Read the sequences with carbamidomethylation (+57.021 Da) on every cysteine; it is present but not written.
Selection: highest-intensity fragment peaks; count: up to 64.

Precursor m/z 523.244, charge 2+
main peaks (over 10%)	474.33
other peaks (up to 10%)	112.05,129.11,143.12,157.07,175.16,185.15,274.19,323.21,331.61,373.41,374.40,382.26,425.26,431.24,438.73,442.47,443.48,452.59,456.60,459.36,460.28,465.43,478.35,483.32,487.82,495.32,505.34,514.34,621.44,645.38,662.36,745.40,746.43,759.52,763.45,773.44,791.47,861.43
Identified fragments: 157.07 [y1-H2O or a2], 175.16 [y1], 185.15 [b2], 274.19 [y4-H3PO4^2], 382.26 [y6-H3PO4^2], 438.73 [y7-H3PO4^2], 474.33 [prec-H3PO4^2], 478.35 [y3], 645.38 [y4], 662.36 [y5-H3PO4], 763.45 [y6-H3PO4], 773.44 [b7-H3PO4]
First choice: ALTDS[Phospho]FRR (99%)
Modified residues: phosphorylation on S5; Molecular formula: C41H69N14O16P; Calculated monoisotopic mass: 1044.4754 Da; Explained intensity: 73%; Protein match: Sorcin (SRI, P30626); Stretches of unproven order: A1-L2, T3-D4, F6-R7

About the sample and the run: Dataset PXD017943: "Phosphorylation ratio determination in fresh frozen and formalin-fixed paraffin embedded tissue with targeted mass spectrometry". Taxon: Homo sapiens. Sample details: material: fresh frozen brain tissue; clinical group: glioblastoma multiforme. Acquired on Orbitrap Fusion Lumos. Fragment tolerance: 0.5 m/z.